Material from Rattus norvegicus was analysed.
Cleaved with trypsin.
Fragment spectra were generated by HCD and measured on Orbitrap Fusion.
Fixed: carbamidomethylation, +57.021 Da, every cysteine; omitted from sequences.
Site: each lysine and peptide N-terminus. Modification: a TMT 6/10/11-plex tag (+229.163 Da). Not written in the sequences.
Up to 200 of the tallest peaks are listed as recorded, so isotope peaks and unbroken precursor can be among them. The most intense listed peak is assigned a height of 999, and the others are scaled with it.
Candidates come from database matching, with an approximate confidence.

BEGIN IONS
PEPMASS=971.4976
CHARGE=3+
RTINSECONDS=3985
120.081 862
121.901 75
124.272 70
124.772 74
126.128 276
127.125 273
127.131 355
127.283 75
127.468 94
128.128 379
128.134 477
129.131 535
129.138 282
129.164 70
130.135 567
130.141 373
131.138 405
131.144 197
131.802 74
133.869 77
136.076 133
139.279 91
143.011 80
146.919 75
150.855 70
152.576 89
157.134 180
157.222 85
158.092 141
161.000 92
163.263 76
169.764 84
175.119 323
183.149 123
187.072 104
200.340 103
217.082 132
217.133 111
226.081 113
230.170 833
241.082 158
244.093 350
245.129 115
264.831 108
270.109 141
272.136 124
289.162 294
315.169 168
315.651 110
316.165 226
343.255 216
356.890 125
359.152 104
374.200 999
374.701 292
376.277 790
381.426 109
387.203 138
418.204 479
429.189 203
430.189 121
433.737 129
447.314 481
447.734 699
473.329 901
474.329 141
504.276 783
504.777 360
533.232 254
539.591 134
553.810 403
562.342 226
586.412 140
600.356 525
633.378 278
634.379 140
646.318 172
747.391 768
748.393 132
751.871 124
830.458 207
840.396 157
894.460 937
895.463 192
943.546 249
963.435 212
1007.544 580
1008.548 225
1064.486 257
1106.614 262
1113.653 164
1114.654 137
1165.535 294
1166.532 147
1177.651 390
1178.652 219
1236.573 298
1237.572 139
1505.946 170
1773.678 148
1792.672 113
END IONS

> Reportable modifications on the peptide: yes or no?
Yes, it has oxidation on M4.

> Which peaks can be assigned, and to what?
175.119 y(1) | 289.162 y(2) | 418.204 y(3) | 533.232 y(4) | 646.318 y(5) | 963.435 y(8) | 1064.486 y(9) | 1165.535 y(10) | 1236.573 y(11) | 343.255 b(1) | 600.356 b(3) | 747.391 b(4) | 894.460 b(5) | 1007.544 b(6) | 1106.614 b(7) | 1177.651 b(8) | 158.092 y(1)-NH3 | 272.136 y(2)-NH3 | 830.458 b(5)-CH4SO | 943.546 b(6)-CH4SO | 1113.653 b(8)-CH4SO | 120.081 immonium F | 230.170 whole tag | 126.128 reporter | 127.125 reporter | 127.131 reporter | 128.128 reporter | 128.134 reporter | 129.131 reporter | 129.138 reporter | 130.135 reporter | 130.141 reporter | 131.138 reporter | 131.144 reporter | 748.393 b(4) M+1 | 895.463 b(5) M+1 | 1008.548 b(6) M+1 | 1114.654 b(8)-CH4SO M+1 | 1166.532 y(10) M+1 | 1178.652 b(8) M+1 | 1237.572 y(11) M+1

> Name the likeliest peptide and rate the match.
LEQM(+15.99)FLVALADTVATTSTELDENR
Confidence: high